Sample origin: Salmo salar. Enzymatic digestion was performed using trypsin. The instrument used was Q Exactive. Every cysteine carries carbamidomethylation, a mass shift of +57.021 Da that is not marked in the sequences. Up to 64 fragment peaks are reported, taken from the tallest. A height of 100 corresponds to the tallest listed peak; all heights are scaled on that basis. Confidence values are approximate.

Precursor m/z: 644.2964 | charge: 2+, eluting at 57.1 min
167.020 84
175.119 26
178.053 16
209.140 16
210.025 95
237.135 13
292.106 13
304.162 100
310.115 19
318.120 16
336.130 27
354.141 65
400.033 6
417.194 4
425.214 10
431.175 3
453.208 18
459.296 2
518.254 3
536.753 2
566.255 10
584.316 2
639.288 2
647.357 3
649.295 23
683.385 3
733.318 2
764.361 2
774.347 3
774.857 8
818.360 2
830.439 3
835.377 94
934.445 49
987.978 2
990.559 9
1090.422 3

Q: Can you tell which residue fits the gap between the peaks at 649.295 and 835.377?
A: Between the peaks lies a gap of 186.082, matching tryptophan (W), for which the residue mass is 186.079.

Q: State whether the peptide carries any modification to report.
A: The answer is no.

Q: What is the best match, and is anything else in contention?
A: DTHVWMVDER
Confidence in the match: probable

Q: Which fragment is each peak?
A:
304.162: y2
835.377: y6
354.141: b3
934.445: y7
336.130: b3-H2O
175.119: y1
649.295: y5
453.208: b4
209.140: HV-CO internal
237.135: HV internal
425.214: a4
417.194: VWM internal
518.254: y4
639.288: b5

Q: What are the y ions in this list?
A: y1, y2, y4, y5, y6 and y7.

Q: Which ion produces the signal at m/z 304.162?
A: What appears at m/z 304.162 is y2, namely the last 2 residues (ER), charge 1+.

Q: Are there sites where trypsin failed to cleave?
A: None present.

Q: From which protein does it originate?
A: GDH/6PGL endoplasmic bifunctional protein (LOC106582765, A0A1S3P282), residues 617 to 626 (shared; other genes: 1).